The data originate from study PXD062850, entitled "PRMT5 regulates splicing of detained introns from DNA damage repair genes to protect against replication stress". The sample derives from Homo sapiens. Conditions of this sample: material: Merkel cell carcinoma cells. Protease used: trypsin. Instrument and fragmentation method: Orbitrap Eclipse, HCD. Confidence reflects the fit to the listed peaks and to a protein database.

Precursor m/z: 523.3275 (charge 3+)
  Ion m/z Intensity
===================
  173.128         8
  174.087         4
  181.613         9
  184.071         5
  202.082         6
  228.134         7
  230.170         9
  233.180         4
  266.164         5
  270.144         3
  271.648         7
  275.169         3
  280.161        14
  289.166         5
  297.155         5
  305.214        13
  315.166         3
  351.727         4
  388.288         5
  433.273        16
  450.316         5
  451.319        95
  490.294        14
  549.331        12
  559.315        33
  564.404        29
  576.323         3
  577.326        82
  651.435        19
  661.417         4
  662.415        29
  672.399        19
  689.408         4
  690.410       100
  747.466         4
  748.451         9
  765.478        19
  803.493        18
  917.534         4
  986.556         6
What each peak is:
  174.087 int. NS-CO
  184.071 int. NS-H2O
  202.082 int. NS
  228.134 int. IN
  297.155 int. INS-H2O
  305.214 cleaved tag
  315.166 int. INS
  433.273 b1
  451.319 y1
  490.294 b2
  549.331 a3
  559.315 b3-H2O
  564.404 y2
  577.326 b3
  651.435 y3
  662.415 a4
  672.399 b4-H2O
  690.410 b4
  747.466 y4-H2O
  748.451 y4-NH3
  765.478 y4
  803.493 b5
  917.534 b6
  986.556 b7-H2O
Top hit: (+304.21)-QGSLINSLK(+304.21) (confident)
Mods: a TMTpro tag on the N-terminus and a TMTpro tag on K9
Theoretical neutral mass: 1566.9590 Da
Mass error: +1.0 ppm
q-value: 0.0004
Protein: Nuclear pore complex protein Nup214 (NUP214, P35658)
Protein positions: 1165-1173
Taxon: Homo sapiens
Observed mass: 1566.961 Da